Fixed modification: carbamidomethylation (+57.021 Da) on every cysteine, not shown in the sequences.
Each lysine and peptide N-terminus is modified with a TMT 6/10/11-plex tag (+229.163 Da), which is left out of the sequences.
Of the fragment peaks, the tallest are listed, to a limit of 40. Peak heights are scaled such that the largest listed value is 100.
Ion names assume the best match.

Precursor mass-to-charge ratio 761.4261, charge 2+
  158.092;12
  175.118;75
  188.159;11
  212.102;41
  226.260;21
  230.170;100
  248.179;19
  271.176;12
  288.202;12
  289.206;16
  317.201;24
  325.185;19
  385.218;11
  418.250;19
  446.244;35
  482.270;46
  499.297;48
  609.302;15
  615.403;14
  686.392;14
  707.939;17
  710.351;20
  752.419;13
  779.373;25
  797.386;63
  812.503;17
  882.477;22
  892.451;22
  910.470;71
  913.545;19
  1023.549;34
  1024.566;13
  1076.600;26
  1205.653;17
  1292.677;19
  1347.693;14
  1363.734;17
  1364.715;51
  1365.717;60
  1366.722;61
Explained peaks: 158.09 is y1-NH3 | 175.12 is y1 | 212.10 is internal PN | 230.17 is tag ion | 271.18 is y2-NH3 | 288.20 is y2 | 289.21 is a1 | 317.20 is b1 | 325.19 is internal IPN | 385.22 is y3-NH3 | 418.25 is a2 | 446.24 is b2 | 482.27 is y4-NH3 | 499.30 is y4 | 609.30 is b3 | 710.35 is b4 | 752.42 is prec-H2O²⁺ | 779.37 is b5-H2O | 797.39 is b5 | 812.50 is y7 | 882.48 is a6 | 892.45 is b6-H2O | 910.47 is b6 | 913.55 is y8 | 1023.55 is b7 | 1076.60 is y9 | 1205.65 is y10
Rank 1: SEYTSLIPNLR, 99%
Mods: only the fixed ones
Chemical formula: C65[13C]4H113N16[15N]O21
Intensity explained: 72%
Bond coverage: 9 of 10
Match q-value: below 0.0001
Protein: Low-density lipoprotein receptor (LDLR, P01130)
Protein positions: 417-427
Species: Homo sapiens
Observed mass: 1520.838 Da
Order not shown by the fragments: P8-N9

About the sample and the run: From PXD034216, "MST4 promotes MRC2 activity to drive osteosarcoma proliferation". The sample was sourced from Homo sapiens. The proteins had been digested by trypsin. Fragmentation by HCD; spectra measured on Orbitrap Fusion.